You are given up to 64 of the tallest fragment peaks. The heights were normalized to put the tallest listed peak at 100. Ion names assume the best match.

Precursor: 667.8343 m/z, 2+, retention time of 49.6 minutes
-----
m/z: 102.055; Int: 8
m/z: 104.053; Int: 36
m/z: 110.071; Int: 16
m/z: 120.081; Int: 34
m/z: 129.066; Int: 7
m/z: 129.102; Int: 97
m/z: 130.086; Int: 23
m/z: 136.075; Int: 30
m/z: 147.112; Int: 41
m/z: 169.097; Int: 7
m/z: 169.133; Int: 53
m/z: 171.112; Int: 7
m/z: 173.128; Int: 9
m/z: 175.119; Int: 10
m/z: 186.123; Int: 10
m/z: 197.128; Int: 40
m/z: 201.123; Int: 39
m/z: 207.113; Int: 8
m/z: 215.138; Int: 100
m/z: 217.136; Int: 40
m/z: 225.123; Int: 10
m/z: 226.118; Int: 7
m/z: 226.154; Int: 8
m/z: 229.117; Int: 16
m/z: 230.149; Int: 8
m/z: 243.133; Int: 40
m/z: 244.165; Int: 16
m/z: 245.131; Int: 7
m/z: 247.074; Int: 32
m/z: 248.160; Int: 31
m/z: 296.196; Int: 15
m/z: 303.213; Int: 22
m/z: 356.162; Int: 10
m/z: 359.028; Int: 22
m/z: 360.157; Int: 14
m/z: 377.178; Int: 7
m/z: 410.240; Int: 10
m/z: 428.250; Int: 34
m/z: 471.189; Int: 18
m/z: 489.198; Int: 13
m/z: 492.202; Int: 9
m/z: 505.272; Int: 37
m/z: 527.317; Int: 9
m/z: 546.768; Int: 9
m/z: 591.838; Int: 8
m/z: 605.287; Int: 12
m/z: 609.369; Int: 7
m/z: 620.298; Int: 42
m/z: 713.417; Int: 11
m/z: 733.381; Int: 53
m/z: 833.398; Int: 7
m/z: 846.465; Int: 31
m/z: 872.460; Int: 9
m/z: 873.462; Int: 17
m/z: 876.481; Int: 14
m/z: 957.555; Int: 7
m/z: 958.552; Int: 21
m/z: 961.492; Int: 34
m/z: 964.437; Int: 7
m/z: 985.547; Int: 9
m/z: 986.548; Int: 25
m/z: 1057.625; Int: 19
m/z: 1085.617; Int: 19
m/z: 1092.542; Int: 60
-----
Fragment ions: 215.138 is a(2) | 129.102 is y(1)-H2O | 1092.542 is y(9) | 733.381 is y(6) | 620.298 is y(5) | 147.112 is y(1) | 217.136 is int IM-CO | 243.133 is b(2) | 201.123 is int DI-CO | 505.272 is y(4) | 104.053 is immonium M | 961.492 is y(8) | 247.074 is int MD | 846.465 is y(7) | 130.086 is y(1)-NH3 | 303.213 is y(2) | 471.189 is b(4)-H2O | 229.117 is int DI | 360.157 is int IMD | 489.198 is b(4) | 356.162 is b(3)-H2O | 225.123 is b(2)-H2O | 546.768 is y(9)^2 | 102.055 is a(1) | 245.131 is int IM
Rank 1: EIMDIIDSDRK
Assignment confidence: high, 99%
Theoretical neutral mass: 1333.6548 Da | Precursor error: -0.5 ppm | Bonds covered: 8 of 10 | Organism: Drosophila melanogaster

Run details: Derived from Drosophila melanogaster. Digestion was done with trypsin. MS/MS on Q Exactive, fragmentation by HCD.